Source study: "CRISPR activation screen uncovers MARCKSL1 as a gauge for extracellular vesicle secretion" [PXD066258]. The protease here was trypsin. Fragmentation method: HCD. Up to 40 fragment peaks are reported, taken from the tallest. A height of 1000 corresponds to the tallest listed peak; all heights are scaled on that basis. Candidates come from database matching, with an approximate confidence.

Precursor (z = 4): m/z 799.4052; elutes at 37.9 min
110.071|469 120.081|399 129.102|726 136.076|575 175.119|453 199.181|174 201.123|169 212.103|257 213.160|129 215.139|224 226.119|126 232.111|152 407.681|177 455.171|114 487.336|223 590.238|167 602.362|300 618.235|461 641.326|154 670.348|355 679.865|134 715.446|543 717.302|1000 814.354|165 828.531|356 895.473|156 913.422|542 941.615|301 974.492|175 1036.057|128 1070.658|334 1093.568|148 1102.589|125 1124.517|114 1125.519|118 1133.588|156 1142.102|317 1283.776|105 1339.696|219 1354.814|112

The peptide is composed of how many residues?
Peptide length = 29 residues.

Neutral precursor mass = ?
That works out to 3193.592 Da: (m/z − 1.00728) × 4.

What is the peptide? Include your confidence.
{"MADHYVPVPGGPNNNNYANVELILDIAKR": "confident"}

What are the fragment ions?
{"110.071": "immonium H", "136.076": "immonium Y", "175.119": "y1", "212.103": "int(PN)", "407.681": "b7²⁺", "455.171": "b4", "487.336": "y4", "590.238": "a5", "602.362": "y5", "618.235": "b5", "715.446": "y6", "717.302": "b6", "814.354": "b7", "828.531": "y7", "913.422": "b8", "941.615": "y8", "1036.057": "y18²⁺", "1070.658": "y9", "1124.517": "b11", "1125.519": "b11+i", "1283.776": "y11", "1354.814": "y12"}

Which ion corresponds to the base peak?
At m/z 717.302: b6, corresponding to the first 6 residues (MADHYV), charge 1+.

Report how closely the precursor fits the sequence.
Against the calculated m/z of 799.4067, the error is -1.9 ppm.

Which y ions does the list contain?
y1, y4, y5, y6, y7, y8, y9, y11, y12 and y18.